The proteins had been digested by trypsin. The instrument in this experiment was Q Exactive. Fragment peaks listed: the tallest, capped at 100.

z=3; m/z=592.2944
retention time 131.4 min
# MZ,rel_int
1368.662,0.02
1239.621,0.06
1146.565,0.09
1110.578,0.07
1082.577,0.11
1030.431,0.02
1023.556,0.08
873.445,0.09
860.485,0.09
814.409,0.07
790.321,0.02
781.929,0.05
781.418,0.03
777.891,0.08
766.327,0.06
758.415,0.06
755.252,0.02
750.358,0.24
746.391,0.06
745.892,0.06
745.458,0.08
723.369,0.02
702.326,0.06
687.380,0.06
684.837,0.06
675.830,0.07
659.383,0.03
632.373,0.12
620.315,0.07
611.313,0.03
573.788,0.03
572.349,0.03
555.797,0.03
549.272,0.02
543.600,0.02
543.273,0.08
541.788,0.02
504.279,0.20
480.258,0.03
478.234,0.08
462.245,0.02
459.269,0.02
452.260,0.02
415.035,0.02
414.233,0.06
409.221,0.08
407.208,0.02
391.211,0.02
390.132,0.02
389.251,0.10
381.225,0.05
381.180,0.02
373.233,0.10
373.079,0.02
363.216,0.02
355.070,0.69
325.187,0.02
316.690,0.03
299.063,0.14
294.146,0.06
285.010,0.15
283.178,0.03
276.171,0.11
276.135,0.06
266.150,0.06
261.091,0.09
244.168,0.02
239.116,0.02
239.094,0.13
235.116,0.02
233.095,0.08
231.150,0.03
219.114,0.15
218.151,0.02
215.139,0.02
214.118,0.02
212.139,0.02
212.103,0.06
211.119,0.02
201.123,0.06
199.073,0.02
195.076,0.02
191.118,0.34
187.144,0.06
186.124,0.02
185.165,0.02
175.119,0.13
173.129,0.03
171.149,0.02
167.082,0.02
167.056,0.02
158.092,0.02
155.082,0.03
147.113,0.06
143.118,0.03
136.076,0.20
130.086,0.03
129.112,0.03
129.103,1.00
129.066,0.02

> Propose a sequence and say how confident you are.
* FKMEESYDLKDTLR: 99%

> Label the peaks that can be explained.
immonium R 129.112, immonium Y 136.076, y1-NH3 158.092, y1 175.119, y3-H2O 2+ 186.124, b2 276.171, y5 2+ 316.690, y6 2+ 373.233, y3 389.251, internal MEE 390.132, b3 407.208, y4 504.279, y13 3+ 543.273, y9 2+ 555.797, y10-H2O 2+ 611.313, y10 2+ 620.315, y5 632.373, y11-H2O 2+ 675.830, y11 2+ 684.837, y6 745.458, y12 2+ 750.358, y13 2+ 814.409, y7 860.485, y8 1023.556, y9 1110.578, y10 1239.621, y11 1368.662